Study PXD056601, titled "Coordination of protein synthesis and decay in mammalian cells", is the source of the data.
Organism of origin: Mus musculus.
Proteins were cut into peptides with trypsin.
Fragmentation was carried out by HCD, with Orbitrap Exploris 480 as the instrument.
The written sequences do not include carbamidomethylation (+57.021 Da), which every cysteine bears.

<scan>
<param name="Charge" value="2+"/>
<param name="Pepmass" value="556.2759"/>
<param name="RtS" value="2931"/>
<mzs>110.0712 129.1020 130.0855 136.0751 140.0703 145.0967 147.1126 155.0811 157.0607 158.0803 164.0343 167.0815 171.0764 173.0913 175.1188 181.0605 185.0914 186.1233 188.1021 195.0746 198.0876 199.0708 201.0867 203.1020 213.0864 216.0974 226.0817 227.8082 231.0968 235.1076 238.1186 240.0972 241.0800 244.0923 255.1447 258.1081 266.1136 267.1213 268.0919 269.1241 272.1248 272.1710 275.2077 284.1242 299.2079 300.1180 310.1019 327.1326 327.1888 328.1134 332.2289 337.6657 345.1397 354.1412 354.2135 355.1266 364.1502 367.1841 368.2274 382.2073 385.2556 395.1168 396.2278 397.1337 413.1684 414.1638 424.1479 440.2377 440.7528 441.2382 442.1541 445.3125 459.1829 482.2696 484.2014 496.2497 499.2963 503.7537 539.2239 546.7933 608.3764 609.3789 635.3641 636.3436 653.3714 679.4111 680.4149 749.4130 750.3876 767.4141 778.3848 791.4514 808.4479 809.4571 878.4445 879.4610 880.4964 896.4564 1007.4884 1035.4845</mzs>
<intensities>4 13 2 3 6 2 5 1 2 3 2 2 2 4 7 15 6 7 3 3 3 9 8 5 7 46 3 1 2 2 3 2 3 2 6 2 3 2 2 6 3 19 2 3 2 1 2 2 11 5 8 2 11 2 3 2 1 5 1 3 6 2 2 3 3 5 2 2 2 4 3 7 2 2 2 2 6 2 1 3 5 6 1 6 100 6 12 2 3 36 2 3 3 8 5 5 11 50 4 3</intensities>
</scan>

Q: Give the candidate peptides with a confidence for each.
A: SQENPGNLPR - almost certain, 99%

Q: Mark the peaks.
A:
| m/z | ion |
|---|---|
| 155.0811 | internal-PG |
| 175.1188 | y1 |
| 188.1021 | a2 |
| 198.0876 | b2-18 |
| 199.0708 | b2-17 |
| 216.0974 | b2 |
| 226.0817 | internal-EN-18 |
| 240.0972 | internal-QE-18 |
| 244.0923 | internal-EN |
| 255.1447 | y2-17 |
| 258.1081 | internal-QE |
| 269.1241 | internal-NPG |
| 272.1710 | y2 |
| 327.1326 | b3-18 |
| 327.1888 | y6^2 |
| 328.1134 | b3-17 |
| 345.1397 | b3 |
| 368.2274 | y3-17 |
| 382.2073 | internal-PGNL |
| 385.2556 | y3 |
| 442.1541 | b4-17 |
| 459.1829 | b4 |
| 482.2696 | y4-17 |
| 499.2963 | y4 |
| 503.7537 | y9-18^2 |
| 636.3436 | y6-17 |
| 653.3714 | y6 |
| 750.3876 | y7-17 |
| 767.4141 | y7 |
| 878.4445 | y8-18 |
| 896.4564 | y8 |
| 1007.4884 | y9-17 |
Likely also present: ETAEAYLGKK, charge 2, m/z 555.29; its peaks: y1 147.1126, b2 231.0968, y2 275.2077, y3 332.2289, y4 445.3125, y5 608.3764, y6 679.4111